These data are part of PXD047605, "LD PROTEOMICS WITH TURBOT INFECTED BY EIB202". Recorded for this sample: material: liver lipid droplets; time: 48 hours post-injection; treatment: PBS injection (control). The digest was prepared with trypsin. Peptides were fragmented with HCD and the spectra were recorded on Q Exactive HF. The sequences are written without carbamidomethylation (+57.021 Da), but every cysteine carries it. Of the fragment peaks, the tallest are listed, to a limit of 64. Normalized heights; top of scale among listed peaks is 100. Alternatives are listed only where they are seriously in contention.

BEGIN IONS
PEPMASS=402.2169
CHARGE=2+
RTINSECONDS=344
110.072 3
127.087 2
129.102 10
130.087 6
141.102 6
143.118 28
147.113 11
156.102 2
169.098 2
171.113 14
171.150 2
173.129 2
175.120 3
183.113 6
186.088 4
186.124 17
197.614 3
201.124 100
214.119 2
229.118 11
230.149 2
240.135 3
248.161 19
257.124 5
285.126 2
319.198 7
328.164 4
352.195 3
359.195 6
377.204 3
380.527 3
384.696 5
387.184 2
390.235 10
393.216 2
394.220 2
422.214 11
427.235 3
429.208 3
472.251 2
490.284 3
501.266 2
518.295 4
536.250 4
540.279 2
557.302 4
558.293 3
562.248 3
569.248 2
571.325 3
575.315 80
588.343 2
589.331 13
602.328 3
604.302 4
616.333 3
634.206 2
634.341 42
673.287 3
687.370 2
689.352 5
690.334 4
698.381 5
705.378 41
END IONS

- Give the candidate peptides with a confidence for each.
  1) DLGQAATK - almost certain

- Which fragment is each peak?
  201.124 a2 | 575.315 y6 | 143.118 internal-LG-CO | 248.161 y2 | 171.113 internal-LG | 229.118 b2 | 147.113 y1 | 390.235 y4 | 129.102 y1-H2O | 319.198 y3 | 130.087 y1-NH3 | 257.124 internal-GQA | 557.302 y6-H2O | 186.088 internal-GQ | 518.295 y5 | 328.164 internal-GQAA | 558.293 y6-NH3 | 230.149 y2-H2O | 393.216 p-H2O(2+) | 501.266 y5-NH3

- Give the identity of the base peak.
  m/z 201.124 is assigned as a2, that is, the first 2 residues (DL), charge 1+, minus CO.